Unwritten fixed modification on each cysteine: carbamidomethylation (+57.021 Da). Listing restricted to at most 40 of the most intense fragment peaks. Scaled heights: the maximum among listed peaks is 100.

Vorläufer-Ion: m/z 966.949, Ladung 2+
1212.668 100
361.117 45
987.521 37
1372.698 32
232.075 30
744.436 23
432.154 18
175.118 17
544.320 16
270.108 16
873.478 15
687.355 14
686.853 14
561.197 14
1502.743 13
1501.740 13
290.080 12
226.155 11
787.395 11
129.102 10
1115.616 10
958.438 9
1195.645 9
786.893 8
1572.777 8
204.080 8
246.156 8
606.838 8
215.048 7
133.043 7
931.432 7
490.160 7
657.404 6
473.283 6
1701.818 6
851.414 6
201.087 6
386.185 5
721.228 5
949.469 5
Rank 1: ACEAECPKNESIANIAR 0.99
Formula: C77H129N25O29S2 | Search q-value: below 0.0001 | Order taken from the database: N14-I15
Labelled peaks: {"imm C(cam)": 133.043, "y1+": 175.118, "int(EA)": 201.087, "a2+": 204.080, "int(PK)": 226.155, "b2+": 232.075, "y2+": 246.156, "int(CE)": 290.080, "b3+": 361.117, "int(CPK)": 386.185, "b4+": 432.154, "y4+": 473.283, "int(CEAE)": 490.160, "y5+": 544.320, "b5+": 561.197, "y11++": 606.838, "y6+": 657.404, "y12++": 686.853, "y12++ isotope": 687.355, "b6+": 721.228, "y7+": 744.436, "y14++": 786.893, "y14++ isotope": 787.395, "y15++": 851.414, "y8+": 873.478, "y16++": 931.432, "prec-NH3++": 958.438, "y9+": 987.521, "y10+": 1115.616, "y11-NH3+": 1195.645, "y11+": 1212.668, "y12+": 1372.698, "y13+": 1501.740, "y13+ isotope": 1502.743, "y14+": 1572.777, "y15+": 1701.818}

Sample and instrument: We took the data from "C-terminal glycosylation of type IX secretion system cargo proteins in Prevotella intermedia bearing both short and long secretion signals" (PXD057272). The sample is from Prevotella intermedia ATCC 25611 = DSM 20706. Sample details: strain: ATCC 25611; medium: brain-heart infusion and tryptic soy broth with hemin, vitamin K and cysteine; time: 24 h growth. Digestion: trypsin. Instrument: Orbitrap Fusion Lumos.